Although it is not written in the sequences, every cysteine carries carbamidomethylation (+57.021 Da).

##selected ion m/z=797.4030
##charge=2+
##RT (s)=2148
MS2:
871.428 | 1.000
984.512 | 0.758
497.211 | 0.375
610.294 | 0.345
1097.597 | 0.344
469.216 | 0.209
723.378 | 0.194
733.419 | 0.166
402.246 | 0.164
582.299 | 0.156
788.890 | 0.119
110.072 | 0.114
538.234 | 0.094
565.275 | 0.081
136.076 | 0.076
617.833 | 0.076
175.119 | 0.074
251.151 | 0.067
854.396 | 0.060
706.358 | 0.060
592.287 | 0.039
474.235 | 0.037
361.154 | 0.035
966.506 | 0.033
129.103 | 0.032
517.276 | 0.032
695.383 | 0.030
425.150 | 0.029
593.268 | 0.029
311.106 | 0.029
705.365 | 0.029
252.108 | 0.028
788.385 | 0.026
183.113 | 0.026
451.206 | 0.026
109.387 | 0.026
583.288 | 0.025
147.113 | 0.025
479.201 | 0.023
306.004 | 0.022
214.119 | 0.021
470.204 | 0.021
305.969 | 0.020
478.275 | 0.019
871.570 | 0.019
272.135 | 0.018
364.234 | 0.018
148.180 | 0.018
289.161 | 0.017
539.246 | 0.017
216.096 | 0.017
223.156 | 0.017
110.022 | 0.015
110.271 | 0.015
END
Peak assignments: 871.428 y7+; 984.512 y8+; 497.211 b5+; 610.294 b6+; 1097.597 y9+; 469.216 a5+; 723.378 b7+; 402.246 y3+; 582.299 a6+; 788.890 precursor-NH3++; 110.072 H immonium; 617.833 y10++; 175.119 y1+; 251.151 internal-HI; 854.396 y7-NH3+; 706.358 b7-NH3+; 592.287 b6-H2O+; 966.506 y8-H2O+; 517.276 y4+; 695.383 a7+; 593.268 b6-NH3+; 705.365 b7-H2O+; 252.108 internal-NH; 479.201 b5-H2O+; 478.275 internal-NHIL; 272.135 y2-NH3+; 364.234 internal-HIL; 289.161 y2+; 223.156 internal-HI-CO
Peptide: ASSNHILPQEDINR
Estimated probability: 0.99
Could also be: none
Modifications: none; Molecular formula: C66H108N22O24; Error: +0.5 ppm; Share of listed intensity explained: 83%; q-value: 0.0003; Source protein: uroporphyrinogen-III C-methyltransferase (cobA + hemD, Q180R8); Residues: 58-71; Residues whose order the peaks leave open: A1-N4, P8-E10

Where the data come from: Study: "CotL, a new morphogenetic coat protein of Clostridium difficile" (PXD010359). Sampled organism(s): Clostridioides difficile 630. Recorded for this sample: strain: 630; material: spores; extract: total spore proteins, urea 8 M. The proteins were cleaved with trypsin. The measurements used Q Exactive HF as the mass spectrometer and HCD for fragmentation.